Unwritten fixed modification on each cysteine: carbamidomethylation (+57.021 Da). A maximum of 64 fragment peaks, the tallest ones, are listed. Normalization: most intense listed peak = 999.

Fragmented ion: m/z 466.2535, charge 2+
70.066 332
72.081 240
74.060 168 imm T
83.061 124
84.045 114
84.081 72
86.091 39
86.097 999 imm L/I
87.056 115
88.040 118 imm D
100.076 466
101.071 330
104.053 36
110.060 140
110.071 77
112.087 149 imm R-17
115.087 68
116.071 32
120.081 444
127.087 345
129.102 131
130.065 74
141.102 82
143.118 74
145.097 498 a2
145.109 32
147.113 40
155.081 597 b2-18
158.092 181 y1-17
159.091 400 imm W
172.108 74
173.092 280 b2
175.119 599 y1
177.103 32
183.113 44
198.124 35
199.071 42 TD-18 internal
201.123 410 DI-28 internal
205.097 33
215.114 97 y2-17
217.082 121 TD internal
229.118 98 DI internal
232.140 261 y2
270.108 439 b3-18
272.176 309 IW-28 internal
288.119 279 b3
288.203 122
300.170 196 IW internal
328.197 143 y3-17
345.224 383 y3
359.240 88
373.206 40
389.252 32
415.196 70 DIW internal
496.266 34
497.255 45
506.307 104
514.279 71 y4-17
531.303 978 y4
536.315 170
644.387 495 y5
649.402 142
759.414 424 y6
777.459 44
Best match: ATDIWIGR
Match probability: 99%
Modifications: none
Explained intensity: 66%
Backbone bonds with an ion: 6 of 7
Residues whose order the peaks leave open: A1-T2
Likely also present: GPQIFLTR, charge 2, m/z 466.27; its peaks: 389.252 y3, 536.315 y4, 649.402 y5, 777.459 y6

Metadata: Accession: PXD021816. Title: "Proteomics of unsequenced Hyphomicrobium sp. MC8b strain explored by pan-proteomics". Species: Hyphomicrobium sp. MC8b. Conditions of this sample: strain: MC8b; material: cells; medium: mineral minimal medium; time: exponential phase; genome: PRJEB40967. Protease used: trypsin. Mass spectrometer: Q Exactive HF.